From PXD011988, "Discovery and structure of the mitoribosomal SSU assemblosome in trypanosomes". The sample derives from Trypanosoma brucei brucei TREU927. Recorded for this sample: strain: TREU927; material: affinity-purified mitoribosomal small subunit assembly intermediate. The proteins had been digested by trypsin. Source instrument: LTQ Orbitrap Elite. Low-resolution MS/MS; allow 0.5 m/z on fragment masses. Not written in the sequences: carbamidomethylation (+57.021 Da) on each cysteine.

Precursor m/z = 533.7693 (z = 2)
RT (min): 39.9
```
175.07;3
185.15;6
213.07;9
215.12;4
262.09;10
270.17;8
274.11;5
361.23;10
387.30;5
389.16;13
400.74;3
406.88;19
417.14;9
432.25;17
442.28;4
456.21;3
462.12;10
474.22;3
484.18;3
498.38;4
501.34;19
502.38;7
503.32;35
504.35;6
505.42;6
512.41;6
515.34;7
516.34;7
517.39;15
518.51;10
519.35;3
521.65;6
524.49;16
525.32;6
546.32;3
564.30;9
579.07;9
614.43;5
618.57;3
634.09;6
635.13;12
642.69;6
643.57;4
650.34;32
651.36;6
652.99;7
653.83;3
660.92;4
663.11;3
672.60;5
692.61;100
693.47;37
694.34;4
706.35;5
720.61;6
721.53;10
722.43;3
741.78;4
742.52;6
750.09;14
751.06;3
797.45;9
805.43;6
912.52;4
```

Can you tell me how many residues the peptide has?
10 residues long.

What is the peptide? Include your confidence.
GPDFFAAVSR
Assignment confidence: 0.99

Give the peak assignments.
y(1) 175.07, y(2) 262.09, b(3) 270.17, y(3) 361.23, a(4) 389.16, b(4) 417.14, y(4) 432.25, y(5) 503.32, y(5) isotope 504.35, b(5)-H2O 546.32, b(5) 564.30, b(6) 635.13, y(6) 650.34, y(6) isotope 651.36, b(7) 706.35, y(7) 797.45, b(8) 805.43, y(8) 912.52

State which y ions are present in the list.
y1, y2, y3, y4, y5, y6, y7 and y8.

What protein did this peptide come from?
Uncharacterized protein (Tb11.55.0016, Q386Z1), residues 424 to 433.

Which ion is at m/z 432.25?
m/z 432.25 is assigned as y(4), that is, the last 4 residues (AVSR), charge 1+.

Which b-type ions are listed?
b3, b4, b5, b6, b7 and b8.